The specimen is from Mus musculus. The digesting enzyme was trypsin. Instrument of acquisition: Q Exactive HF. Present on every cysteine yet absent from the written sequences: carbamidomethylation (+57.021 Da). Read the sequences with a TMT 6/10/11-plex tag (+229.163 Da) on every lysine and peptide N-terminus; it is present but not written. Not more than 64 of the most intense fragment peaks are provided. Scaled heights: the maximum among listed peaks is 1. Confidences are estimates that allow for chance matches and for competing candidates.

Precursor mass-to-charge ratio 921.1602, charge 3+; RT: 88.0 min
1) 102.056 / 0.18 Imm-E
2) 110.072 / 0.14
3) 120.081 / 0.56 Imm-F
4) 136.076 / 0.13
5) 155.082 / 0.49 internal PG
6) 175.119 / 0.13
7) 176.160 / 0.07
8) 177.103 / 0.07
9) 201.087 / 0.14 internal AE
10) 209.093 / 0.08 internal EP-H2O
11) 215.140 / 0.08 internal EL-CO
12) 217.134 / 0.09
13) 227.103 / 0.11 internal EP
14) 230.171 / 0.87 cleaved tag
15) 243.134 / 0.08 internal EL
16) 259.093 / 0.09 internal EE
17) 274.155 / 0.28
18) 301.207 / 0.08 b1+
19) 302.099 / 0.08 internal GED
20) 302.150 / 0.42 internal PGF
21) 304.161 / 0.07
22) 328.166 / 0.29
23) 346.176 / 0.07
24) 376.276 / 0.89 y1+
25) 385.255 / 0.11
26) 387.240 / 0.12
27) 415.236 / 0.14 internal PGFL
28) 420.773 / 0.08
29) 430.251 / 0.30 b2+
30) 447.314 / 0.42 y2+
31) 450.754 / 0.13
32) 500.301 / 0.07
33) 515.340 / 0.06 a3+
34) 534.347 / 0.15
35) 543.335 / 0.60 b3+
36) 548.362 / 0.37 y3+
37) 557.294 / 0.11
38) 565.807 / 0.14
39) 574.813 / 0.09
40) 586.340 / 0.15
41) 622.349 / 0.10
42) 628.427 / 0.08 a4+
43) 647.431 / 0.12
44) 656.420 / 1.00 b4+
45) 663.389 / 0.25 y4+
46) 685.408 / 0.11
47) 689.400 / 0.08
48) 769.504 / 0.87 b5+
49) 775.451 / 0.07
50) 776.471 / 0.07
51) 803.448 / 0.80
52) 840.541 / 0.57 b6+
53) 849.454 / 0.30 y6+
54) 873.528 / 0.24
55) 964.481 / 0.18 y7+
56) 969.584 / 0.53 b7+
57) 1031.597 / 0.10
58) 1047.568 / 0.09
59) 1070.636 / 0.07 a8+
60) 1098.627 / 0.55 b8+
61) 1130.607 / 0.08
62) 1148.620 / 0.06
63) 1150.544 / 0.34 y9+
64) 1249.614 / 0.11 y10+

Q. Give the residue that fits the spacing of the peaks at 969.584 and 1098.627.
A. A gap of 129.043 fits glutamate (E), residue mass 129.043.

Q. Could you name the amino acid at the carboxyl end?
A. K, that is, lysine.

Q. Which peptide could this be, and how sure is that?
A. AELLLAEEPGFLVGEDGEDTAK
Assignment confidence: 0.99

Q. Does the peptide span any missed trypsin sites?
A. None.

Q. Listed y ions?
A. y1, y2, y3, y4, y6, y7, y9 and y10.